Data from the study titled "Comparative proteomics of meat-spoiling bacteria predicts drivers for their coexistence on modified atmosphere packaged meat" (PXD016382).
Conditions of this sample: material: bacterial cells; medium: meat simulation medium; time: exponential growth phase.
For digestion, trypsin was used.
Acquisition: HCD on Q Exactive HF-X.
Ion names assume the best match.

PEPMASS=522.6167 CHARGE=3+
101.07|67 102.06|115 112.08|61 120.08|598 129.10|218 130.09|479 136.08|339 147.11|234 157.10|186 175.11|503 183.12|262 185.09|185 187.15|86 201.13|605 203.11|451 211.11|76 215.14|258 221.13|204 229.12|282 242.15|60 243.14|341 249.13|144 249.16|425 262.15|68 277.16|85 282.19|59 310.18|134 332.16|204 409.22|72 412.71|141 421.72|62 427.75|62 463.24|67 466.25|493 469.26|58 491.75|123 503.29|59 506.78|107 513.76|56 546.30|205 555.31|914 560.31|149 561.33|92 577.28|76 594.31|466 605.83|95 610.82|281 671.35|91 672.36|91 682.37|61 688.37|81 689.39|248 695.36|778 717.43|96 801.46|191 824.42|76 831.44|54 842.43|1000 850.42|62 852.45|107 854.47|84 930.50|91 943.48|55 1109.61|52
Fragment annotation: 102.06 is a1+ | 129.10 is y1-H2O+ | 130.09 is y1-NH3+ | 147.11 is y1+ | 201.13 is a2+ | 211.11 is b2-H2O+ | 229.12 is b2+ | 310.18 is b3-H2O+ | 427.75 is y7++ | 469.26 is y8-H2O++ | 503.29 is y4+ | 506.78 is y9++ | 546.30 is y10-H2O++ | 555.31 is y10++ | 610.82 is y11-H2O++ | 717.43 is y6+ | 1109.61 is y10+
Possible peptides:
* EVVEPGTHTLENIK (0.99)
Calculated mass: 1564.8097 Da
Explained intensity: 29%
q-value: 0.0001
Measured neutral mass: 1564.828 Da
Apparently also in the isolation window: TTFTQGFSR (2+, m/z 522.77): 203.11 is b2+ | 262.15 is y2+ | 409.22 is y3+ | 466.25 is y4+ | 594.31 is y5+ | 695.36 is y6+ | 842.43 is y7+ | 943.48 is y8+